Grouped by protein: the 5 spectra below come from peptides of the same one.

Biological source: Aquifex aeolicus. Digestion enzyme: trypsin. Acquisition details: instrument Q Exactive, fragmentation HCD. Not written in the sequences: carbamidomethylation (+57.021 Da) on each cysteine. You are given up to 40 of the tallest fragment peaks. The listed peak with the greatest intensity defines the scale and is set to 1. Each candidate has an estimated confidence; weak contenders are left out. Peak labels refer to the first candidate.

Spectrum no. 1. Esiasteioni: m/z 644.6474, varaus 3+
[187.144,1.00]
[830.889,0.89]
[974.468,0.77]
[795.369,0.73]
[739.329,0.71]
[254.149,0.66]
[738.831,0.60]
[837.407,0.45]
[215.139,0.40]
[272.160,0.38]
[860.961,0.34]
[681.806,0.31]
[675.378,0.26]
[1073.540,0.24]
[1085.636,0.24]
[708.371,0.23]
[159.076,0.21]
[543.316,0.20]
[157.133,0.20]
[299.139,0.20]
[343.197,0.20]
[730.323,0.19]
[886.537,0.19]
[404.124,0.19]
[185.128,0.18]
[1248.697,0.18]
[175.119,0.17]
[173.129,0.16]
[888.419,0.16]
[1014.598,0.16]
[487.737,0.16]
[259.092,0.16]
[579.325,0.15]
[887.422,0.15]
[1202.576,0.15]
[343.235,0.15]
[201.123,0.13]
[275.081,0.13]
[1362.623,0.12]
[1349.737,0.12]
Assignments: 175.12 (y1), 579.33 (y5), 708.37 (y6), 837.41 (y7), 974.47 (y8), 487.74 (y8^2), 1073.54 (y9), 1202.58 (y10), 681.81 (y11^2), 738.83 (y12^2), 795.37 (y13^2), 830.89 (y14^2), 887.42 (y15^2), 159.08 (b2), 272.16 (b3), 343.20 (b4), 730.32 (y12-NH3^2), 254.15 (b3-H2O), 157.13 (int LA-CO), 173.13 (int SL-CO), 185.13 (int LA), 201.12 (int SL), 259.09 (int EE), 275.08 (int NC), 404.12 (int NCE), 739.33 (y12^2 13C)
Best candidate: ASLALNCEVHEESVFAR, confident, 99%

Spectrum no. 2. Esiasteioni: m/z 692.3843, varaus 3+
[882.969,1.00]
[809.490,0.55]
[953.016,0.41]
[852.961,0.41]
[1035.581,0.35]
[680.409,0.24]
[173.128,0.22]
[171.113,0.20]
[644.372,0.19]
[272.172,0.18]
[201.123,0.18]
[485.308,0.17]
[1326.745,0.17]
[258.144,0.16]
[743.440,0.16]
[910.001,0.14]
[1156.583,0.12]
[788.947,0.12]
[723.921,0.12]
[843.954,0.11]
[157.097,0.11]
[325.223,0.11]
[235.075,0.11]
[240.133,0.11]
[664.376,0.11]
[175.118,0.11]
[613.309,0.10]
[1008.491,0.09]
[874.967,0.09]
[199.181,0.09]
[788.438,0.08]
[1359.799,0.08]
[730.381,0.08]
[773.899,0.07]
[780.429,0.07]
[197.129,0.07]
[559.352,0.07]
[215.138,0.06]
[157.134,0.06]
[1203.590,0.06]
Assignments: 559.35 (y5), 809.49 (y7), 1035.58 (y9), 1359.80 (y12), 680.41 (y12^2), 723.92 (y13^2), 788.44 (y14^2), 852.96 (y15^2), 953.02 (y17^2), 171.11 (b2), 258.14 (b3), 843.95 (y15-H2O^2), 240.13 (b3-H2O), 173.13 (int IS-CO), 197.13 (int PV), 201.12 (int IS), 325.22 (int PVK), 788.95 (y14^2 13C)
Best candidate: GISIEESPVKPEHLAELVK, confident, 99%

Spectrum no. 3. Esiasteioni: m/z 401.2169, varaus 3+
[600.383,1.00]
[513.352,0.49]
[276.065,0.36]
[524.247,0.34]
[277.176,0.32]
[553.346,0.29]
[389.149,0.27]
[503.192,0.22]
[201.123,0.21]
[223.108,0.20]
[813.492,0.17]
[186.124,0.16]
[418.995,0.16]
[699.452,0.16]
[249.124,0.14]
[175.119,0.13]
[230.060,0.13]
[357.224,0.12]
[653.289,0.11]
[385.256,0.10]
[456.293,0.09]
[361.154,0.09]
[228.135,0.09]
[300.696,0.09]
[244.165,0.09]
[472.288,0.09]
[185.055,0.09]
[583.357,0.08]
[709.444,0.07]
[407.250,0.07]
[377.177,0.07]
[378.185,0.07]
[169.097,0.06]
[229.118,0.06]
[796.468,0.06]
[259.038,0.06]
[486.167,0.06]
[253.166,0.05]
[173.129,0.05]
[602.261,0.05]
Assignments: 244.17 (y2), 513.35 (y4), 600.38 (y5), 300.70 (y5^2), 699.45 (y6), 813.49 (y7), 407.25 (y7^2), 276.07 (b2), 389.15 (b3), 503.19 (b4), 602.26 (b5), 583.36 (y5-NH3), 796.47 (y7-NH3), 486.17 (b4-NH3), 361.15 (a3), 173.13 (int SI-CO), 201.12 (int SI), 228.14 (int IN), 229.12 (int DI), 357.22 (int SIR), 456.29 (int VSIR)
Best candidate: CDINVSIRPK, confident, 99%

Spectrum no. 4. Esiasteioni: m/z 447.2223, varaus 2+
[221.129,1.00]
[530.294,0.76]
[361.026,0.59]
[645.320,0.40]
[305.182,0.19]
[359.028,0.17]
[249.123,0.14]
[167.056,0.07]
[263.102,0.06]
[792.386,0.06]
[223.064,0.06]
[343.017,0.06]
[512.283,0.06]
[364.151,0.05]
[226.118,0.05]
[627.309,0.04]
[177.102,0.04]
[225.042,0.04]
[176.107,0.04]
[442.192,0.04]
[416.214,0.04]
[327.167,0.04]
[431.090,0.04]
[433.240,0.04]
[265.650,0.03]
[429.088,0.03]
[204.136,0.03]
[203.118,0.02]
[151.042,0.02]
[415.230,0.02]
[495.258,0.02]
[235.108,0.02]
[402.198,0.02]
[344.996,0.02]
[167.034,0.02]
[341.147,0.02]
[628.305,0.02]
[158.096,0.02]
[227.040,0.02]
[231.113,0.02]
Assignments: 204.14 (y2), 305.18 (y3), 433.24 (y4), 530.29 (y5), 265.65 (y5^2), 645.32 (y6), 792.39 (y7), 249.12 (b2), 364.15 (b3), 415.23 (y4-H2O), 416.21 (y4-NH3), 512.28 (y5-H2O), 627.31 (y6-H2O), 231.11 (b2-H2O), 221.13 (a2), 226.12 (int PQ), 235.11 (int FD-CO), 263.10 (int FD), 327.17 (int PQT), 341.15 (int DPQ), 442.19 (int DPQT)
Best candidate: TFDPQTGK, confident, 99%

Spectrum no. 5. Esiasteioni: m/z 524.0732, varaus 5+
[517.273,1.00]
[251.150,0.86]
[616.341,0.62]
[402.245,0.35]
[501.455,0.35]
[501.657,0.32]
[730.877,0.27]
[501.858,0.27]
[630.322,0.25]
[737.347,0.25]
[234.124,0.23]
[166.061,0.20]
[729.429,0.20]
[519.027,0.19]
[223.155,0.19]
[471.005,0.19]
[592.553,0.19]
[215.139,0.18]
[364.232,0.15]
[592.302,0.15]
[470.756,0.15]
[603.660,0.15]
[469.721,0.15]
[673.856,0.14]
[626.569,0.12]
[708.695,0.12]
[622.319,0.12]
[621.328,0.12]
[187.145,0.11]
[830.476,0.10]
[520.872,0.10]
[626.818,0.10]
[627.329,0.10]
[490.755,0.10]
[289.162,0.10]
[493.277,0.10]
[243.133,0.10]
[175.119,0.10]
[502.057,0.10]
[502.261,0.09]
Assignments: 175.12 (y1), 289.16 (y2), 402.25 (y3), 517.27 (y4), 616.34 (y5), 729.43 (y6), 830.48 (y7), 603.66 (y16^3), 708.70 (y19^3), 501.46 (y22^5), 251.15 (b2), 364.23 (b3), 493.28 (b4), 622.32 (b5), 737.35 (b6), 621.33 (y11-H2O^2), 223.16 (a2), 187.15 (int TL-CO), 215.14 (int TL), 243.13 (int IE), 501.66 (y22^5 13C), 501.86 (y22^5 13C2), 502.06 (y22^5 13C3)
Best candidate: LHIEEDAGKNIHEGDKTLVDLNR, confident, 99%

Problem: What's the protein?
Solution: Aspartyl/glutamyl-tRNA(Asn/Gln) amidotransferase subunit B (gatB, O66766).

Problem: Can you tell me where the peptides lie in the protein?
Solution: ASLALNCEVHEESVFAR (64-80), LHIEEDAGKNIHEGDKTLVDLNR (124-146), CDINVSIRPK (194-203), TFDPQTGK (250-257), GISIEESPVKPEHLAELVK (359-377).

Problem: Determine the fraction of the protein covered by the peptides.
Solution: Covered residues: 77/478 (16%).